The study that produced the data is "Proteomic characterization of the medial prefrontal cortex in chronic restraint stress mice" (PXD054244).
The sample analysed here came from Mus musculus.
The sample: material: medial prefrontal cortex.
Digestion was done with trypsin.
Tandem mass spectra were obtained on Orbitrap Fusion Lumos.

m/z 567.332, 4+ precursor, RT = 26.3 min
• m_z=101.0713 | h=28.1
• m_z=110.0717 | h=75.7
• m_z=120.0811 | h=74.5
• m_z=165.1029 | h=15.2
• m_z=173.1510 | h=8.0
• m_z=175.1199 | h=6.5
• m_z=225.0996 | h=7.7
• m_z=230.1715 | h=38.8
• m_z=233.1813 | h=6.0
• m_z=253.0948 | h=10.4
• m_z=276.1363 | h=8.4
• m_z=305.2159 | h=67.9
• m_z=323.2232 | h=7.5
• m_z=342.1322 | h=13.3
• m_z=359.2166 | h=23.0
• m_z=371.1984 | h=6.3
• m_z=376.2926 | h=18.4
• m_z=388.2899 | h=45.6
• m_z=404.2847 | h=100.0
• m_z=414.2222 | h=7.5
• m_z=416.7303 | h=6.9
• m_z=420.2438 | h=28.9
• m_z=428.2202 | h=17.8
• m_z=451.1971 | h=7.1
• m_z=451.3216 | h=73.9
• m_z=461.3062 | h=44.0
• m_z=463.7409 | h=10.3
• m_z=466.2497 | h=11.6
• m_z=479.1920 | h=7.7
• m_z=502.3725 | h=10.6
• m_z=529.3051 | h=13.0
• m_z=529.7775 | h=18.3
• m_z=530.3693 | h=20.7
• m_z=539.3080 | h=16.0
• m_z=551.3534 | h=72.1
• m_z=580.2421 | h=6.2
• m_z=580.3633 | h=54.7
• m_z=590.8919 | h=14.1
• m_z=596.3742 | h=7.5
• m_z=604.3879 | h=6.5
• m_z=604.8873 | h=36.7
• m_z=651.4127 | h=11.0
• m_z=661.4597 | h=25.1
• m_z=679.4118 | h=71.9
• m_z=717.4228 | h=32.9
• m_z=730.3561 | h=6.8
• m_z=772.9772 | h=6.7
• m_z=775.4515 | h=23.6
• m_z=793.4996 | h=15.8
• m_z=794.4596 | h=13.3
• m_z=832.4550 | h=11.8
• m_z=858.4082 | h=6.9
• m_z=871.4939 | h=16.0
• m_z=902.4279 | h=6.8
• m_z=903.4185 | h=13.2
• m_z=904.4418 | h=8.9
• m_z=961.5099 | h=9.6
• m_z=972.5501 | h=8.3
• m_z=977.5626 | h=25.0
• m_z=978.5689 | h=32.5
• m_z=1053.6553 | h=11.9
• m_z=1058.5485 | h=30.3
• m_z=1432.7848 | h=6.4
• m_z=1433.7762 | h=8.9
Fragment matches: 101.0713 immonium Q; 110.0717 immonium H; 120.0811 immonium F; 225.0996 internal DH-CO; 253.0948 internal DH; 276.1363 internal FQ; 305.2159 intact tag; 342.1322 internal PED; 359.2166 y3^2; 376.2926 a1; 404.2847 b1; 416.7303 y4^2; 451.3216 y1; 479.1920 internal PEDH; 529.7775 y6^2; 551.3534 b2; 580.3633 y2; 596.3742 b5-NH3^2; 604.8873 b5^2; 651.4127 a3; 679.4118 b3; 717.4228 y3; 775.4515 b8^2; 794.4596 y8^2; 832.4550 y4; 871.4939 internal PK[+304.2071]PED; 1058.5485 y6
Candidate: [+304.2071]-VFQPK[+304.2071]PEDHEK[+304.2071]
Confidence: 0.99
Modified residues: a TMTpro tag on the N-terminus, a TMTpro tag on K5 and a TMTpro tag on K11; Intensity explained: 63%; Cleavages seen: 8 of 10; From protein: Large ribosomal subunit protein uL30m (Mrpl30, Q9D7N6); Neutral mass: 2265.299 Da; Order taken from the database: P4-K5, P6-E7